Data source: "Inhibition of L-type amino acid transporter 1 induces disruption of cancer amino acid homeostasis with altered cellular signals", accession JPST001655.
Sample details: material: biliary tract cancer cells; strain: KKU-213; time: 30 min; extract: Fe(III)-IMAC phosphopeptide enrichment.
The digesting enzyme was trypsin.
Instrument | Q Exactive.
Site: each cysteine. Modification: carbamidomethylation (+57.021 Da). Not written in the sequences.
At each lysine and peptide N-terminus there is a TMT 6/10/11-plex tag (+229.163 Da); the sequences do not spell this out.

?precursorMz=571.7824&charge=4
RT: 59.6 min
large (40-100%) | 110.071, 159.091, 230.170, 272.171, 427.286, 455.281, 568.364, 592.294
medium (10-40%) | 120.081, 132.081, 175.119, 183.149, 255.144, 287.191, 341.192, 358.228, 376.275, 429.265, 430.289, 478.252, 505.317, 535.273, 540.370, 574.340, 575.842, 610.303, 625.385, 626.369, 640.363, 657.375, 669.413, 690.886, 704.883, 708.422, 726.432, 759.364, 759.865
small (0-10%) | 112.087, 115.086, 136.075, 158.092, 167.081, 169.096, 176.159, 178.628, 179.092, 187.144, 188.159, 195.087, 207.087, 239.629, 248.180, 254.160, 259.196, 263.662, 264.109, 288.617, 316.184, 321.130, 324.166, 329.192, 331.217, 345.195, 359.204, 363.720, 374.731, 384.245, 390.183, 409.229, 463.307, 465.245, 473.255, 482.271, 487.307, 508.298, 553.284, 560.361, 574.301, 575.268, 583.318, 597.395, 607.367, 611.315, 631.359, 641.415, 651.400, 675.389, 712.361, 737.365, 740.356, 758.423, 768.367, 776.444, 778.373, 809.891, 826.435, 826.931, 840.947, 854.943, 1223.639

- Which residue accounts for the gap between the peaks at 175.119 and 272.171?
  The observed gap, 97.052, agrees with the residue mass of proline (P), 97.053.

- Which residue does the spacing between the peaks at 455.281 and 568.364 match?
  The step is 113.083; leucine or isoleucine (L/I) has residue mass 113.084 and matches it.

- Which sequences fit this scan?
  GPALTPIRDEEWGGHS(ph)PR
Chance of being right: 99%

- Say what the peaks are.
  175.119,y1+
272.171,y2+
288.617,y4++
287.191,b1+
384.245,b2+
455.281,b3+
568.364,b4+
669.413,b5+
575.842,b9++
640.363,b10++
704.883,b11++
826.435,b13++
854.943,b14++
158.092,y1-NH3+
254.160,y2-H2O+
255.144,y2-NH3+
341.192,y3-H3PO4+
478.252,y4-H3PO4+
239.629,y4-H3PO4++
535.273,y5-H3PO4+
592.294,y6-H3PO4+
778.373,y7-H3PO4+
759.364,y13-H3PO4++
809.891,y14-H3PO4++
651.400,b5-H2O+
631.359,b10-H2O++
259.196,a1+
427.286,a3+
540.370,a4+
641.415,a5+
169.096,internal PA
195.087,internal GH
482.271,internal PIRD
611.315,internal PIRDE
740.356,internal PIRDEE
110.071,imm H
112.087,imm R-NH3
159.091,imm W
230.170,intact tag
759.865,y13-H3PO4++ iso1
826.931,b13++ iso1

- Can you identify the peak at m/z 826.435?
  m/z 826.435 is b13++: the first 13 residues (GPALTPIRDEEWG), charge 2+.